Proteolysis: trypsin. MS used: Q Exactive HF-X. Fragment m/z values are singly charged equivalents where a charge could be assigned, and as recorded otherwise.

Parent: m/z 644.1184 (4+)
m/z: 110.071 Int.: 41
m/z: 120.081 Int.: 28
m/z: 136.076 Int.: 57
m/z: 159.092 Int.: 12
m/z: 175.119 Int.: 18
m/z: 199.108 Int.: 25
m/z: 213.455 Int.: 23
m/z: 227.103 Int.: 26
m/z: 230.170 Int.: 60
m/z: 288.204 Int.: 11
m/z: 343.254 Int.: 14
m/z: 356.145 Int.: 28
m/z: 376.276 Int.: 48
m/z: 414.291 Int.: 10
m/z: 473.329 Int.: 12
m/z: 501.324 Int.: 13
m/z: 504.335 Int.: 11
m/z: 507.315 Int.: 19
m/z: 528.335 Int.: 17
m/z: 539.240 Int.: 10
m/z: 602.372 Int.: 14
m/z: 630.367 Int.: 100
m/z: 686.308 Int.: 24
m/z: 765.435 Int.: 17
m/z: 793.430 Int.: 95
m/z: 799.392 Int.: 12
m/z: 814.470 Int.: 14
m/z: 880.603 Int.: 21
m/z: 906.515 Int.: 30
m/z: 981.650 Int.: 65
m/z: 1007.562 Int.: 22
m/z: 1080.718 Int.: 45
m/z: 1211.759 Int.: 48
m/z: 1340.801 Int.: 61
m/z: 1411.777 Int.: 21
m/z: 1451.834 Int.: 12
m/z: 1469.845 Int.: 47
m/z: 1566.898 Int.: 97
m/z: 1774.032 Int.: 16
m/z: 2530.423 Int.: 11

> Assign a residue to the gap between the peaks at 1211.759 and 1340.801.
gap=129.042; residue=glutamate (E); residue mass=129.043

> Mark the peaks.
y_1 376.276, y_3 880.603, y_4 981.650, y_5 1080.718, y_6 1211.759, y_7 1340.801, y_8 1469.845, y_9 1566.898, b_1 343.254, b_2 414.291, b_3 501.324, b_4 630.367, b_5 793.430, b_6 906.515, b_7 1007.562, y_8-H2O 1451.834, a_3 473.329, a_4 602.372, a_5 765.435, internal-TP 199.108, internal-PE 227.103, internal-PEE 356.145, imm(F) 120.081, imm(Y) 136.076, tag ion 230.170

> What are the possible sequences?
1. (tmt)-LASEYLTPEEMVTFK(tmt)K(tmt)	0.99

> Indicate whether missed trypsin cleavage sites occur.
Yes, 1; the enzyme did not cut after K15.

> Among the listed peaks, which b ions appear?
b1, b2, b3, b4, b5, b6 and b7.